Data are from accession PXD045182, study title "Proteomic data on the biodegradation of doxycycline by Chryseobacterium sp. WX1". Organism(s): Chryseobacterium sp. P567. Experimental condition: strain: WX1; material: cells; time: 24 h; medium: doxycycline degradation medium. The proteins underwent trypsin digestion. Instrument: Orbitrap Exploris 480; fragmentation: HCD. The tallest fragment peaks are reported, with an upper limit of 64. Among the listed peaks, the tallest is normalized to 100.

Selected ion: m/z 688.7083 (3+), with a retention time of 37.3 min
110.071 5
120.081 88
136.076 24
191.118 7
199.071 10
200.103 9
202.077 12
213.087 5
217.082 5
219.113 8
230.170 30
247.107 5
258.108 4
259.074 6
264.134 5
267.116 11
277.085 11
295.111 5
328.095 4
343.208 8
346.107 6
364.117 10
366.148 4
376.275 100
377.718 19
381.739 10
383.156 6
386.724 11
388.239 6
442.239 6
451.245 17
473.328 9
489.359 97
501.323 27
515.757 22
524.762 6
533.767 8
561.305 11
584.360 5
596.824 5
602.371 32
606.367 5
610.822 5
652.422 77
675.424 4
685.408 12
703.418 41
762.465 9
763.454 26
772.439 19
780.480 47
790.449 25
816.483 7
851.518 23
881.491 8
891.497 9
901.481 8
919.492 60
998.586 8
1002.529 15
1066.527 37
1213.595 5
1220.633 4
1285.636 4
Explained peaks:
ion	m/z
y1	376.275
y2	489.359
immonium F	120.081
y3	652.422
b7	919.492
y4	780.480
b5	703.418
b8	1066.527
b4	602.371
intact tag	230.170
b3	501.323
y4-NH3	763.454
b6	790.449
immonium Y	136.076
y5	851.518
b6-H2O	772.439
b8-CH4SO	1002.529
b5-H2O	685.408
int(EM(+15.99))	277.085
int(M(+15.99)F-CO)	267.116
int(SE-H2O)	199.071
int(SEM(+15.99))	364.117
a7	891.497
y4-H2O	762.465
a3	473.328
int(AQ)	200.103
y6	998.586
b7-H2O	901.481
int(FA)	219.113
int(FA-CO)	191.118
int(EM(+15.99)-H2O)	259.074
int(SEM(+15.99)-H2O)	346.107
b2	388.239
int(SE)	217.082
b9	1213.595
b4-H2O	584.360
int(M(+15.99)F)	295.111
int(M(+15.99)FA)	366.148
a5	675.424
b10-CH4SO	1220.633
Candidate: (+229.16)-TGITTSEM(+15.99)FAQYLK(+229.16) - high
Modifications: a TMT 6/10/11-plex tag on the N-terminus, oxidation on M8 and a TMT 6/10/11-plex tag on K14
Theoretical neutral mass: 2063.1015 Da
Explained intensity: 83%
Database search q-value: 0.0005
Stretches of unproven order: T1-G2